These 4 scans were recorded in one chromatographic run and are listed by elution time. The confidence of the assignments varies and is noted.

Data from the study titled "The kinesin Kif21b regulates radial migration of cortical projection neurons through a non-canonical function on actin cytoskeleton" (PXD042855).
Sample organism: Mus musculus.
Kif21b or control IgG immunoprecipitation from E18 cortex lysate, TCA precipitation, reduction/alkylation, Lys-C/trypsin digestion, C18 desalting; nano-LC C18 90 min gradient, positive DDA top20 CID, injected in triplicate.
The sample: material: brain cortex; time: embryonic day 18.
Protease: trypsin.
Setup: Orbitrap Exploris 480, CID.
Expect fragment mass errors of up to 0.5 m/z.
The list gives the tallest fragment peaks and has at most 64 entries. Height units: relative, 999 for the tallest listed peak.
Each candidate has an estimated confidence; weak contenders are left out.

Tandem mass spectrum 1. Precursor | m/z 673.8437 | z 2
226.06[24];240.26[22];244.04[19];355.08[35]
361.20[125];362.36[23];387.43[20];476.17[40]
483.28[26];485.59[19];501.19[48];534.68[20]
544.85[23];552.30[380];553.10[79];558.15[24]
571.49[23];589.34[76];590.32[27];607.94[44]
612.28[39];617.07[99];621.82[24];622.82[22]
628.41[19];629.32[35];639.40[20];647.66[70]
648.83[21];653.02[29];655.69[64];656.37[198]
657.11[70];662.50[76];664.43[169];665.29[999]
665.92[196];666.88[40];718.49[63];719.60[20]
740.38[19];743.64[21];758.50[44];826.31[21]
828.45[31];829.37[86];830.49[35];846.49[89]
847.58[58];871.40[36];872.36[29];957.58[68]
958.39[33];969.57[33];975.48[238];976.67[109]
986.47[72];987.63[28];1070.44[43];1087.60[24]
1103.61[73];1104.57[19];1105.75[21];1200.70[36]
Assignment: NEKEQELN(deam)TLK
Est. probability: 99%
Other possibilities: n/a
Peak labels: 226.06 b2-H2O; 355.08 b3-NH3; 361.20 y3; 362.36 y3+i; 476.17 y4; 483.28 b4-H2O; 501.19 b4; 552.30 y9^2; 589.34 y5; 590.32 y5+i; 612.28 b5-NH3; 617.07 y10^2; 629.32 b5; 665.29 prec-H2O^2; 718.49 y6; 719.60 y6+i; 740.38 b6-H2O; 758.50 b6; 828.45 y7-H2O; 829.37 y7-NH3; 830.49 y7-NH3+i; 846.49 y7; 847.58 y7+i; 871.40 b7; 957.58 y8-H2O; 975.48 y8; 976.67 y8+i; 986.47 b8; 987.63 b8+i; 1070.44 b9-NH3; 1087.60 b9; 1103.61 y9; 1104.57 y9+i; 1200.70 b10

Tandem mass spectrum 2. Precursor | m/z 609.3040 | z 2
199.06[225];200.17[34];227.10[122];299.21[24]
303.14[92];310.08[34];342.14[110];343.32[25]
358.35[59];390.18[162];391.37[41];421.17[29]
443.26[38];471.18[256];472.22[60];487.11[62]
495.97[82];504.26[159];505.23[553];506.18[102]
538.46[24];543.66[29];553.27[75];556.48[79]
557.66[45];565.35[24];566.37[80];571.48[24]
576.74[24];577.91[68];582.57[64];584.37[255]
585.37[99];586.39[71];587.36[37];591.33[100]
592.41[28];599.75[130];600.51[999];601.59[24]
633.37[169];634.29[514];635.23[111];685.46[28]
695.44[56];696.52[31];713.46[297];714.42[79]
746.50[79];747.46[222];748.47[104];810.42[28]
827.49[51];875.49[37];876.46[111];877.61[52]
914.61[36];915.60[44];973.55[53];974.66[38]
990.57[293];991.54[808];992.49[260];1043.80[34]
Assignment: LIDELEN(deam)SQR
Est. probability: 65%
Other possibilities: LIDELENSQ(deam)R, 30%
The fragments leave the site open.
Peak labels (top candidate): 199.06 a2; 227.10 b2; 303.14 y2; 342.14 b3; 390.18 y3; 391.37 y3+i; 443.26 a4; 471.18 b4; 472.22 b4+i; 505.23 y4; 506.18 y4+i; 566.37 b5-H2O; 584.37 b5; 585.37 b5+i; 600.51 prec-H2O^2; 634.29 y5; 635.23 y5+i; 695.44 b6-H2O; 696.52 b6-H2O+i; 713.46 b6; 714.42 b6+i; 747.46 y6; 748.47 y6+i; 810.42 b7-H2O; 876.46 y7; 877.61 y7+i; 915.60 b8; 973.55 y8-H2O; 974.66 y8-H2O+i; 991.54 y8; 992.49 y8+i

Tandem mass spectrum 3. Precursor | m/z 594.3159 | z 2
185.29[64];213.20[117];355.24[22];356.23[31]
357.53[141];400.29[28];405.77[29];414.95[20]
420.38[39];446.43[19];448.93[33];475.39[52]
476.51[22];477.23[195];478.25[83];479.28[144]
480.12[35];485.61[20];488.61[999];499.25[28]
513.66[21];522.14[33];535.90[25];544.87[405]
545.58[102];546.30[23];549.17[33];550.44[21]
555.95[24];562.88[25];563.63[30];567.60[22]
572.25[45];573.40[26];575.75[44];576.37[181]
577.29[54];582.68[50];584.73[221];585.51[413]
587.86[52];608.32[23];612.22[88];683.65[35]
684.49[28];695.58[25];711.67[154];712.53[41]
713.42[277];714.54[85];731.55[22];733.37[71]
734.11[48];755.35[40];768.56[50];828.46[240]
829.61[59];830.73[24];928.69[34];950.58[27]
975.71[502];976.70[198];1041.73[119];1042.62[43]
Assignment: VLFDHVGC(cam)LK
Est. probability: 99%
Other possibilities: n/a
Peak labels: 185.29 a2; 213.20 b2; 357.53 y6^2; 420.38 y3; 475.39 b4; 476.51 b4+i; 477.23 y4; 478.25 y4+i; 479.28 y8-H2O^2; 488.61 y8^2; 544.87 y9^2; 576.37 y5; 577.29 y5+i; 585.51 prec-H2O^2; 612.22 b5; 711.67 b6; 712.53 b6+i; 713.42 y6; 714.54 y6+i; 768.56 b7; 828.46 y7; 829.61 y7+i; 975.71 y8; 976.70 y8+i; 1041.73 b9; 1042.62 b9+i

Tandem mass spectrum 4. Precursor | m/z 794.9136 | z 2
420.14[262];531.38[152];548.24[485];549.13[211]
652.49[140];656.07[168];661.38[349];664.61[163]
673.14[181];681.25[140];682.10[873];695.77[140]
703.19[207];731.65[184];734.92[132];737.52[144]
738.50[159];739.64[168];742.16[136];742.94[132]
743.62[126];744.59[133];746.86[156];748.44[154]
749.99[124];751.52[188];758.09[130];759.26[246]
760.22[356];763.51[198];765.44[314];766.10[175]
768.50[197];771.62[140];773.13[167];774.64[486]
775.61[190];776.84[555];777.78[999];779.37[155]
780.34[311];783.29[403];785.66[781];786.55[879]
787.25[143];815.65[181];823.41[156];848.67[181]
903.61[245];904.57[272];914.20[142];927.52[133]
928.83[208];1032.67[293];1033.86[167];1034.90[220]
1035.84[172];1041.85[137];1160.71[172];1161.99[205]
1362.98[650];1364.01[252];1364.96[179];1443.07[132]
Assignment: LIN(deam)SQEELIQC(cam)LK
Est. probability: 65%
Other possibilities: LINSQ(deam)EELIQC(cam)LK, 30%
The fragments leave the site open.
Peak labels (top candidate): 420.14 y3; 531.38 y4-NH3; 548.24 y4; 549.13 y4+i; 661.38 y5; 682.10 y11^2; 738.50 y12^2; 774.64 y6; 775.61 y6+i; 785.66 prec-H2O^2; 815.65 b7; 903.61 y7; 1032.67 y8; 1033.86 y8+i; 1041.85 b9; 1160.71 y9; 1362.98 y11; 1364.01 y11+i